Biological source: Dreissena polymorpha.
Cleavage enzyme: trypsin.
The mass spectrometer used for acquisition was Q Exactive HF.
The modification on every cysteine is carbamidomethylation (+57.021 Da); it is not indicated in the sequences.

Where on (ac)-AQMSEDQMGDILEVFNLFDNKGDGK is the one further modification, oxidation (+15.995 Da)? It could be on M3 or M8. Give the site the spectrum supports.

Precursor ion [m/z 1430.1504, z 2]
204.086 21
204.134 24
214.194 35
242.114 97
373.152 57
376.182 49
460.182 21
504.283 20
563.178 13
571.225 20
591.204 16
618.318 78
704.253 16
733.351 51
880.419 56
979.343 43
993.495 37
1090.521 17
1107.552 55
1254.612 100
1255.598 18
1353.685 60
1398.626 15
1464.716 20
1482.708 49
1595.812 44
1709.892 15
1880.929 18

Site assignment: M8 ((ac)-AQMSEDQM(ox)GDILEVFNLFDNKGDGK). It is M8, and not M3, that fits b3 at 373.152, b4 at 460.182 and b6 at 704.253.

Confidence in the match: confident, 99%
Peak annotations: y2 = 204.134; b2 = 242.114; b3 = 373.152; y4 = 376.182; b4 = 460.182; y5 = 504.283; b5-H2O = 571.225; y6 = 618.318; b6 = 704.253; y7 = 733.351; y8 = 880.419; b8 = 979.343; y9 = 993.495; y10-NH3 = 1090.521; y10 = 1107.552; y11 = 1254.612; y12 = 1353.685; y13-H2O = 1464.716; y13 = 1482.708; y14 = 1595.812; y17 = 1880.929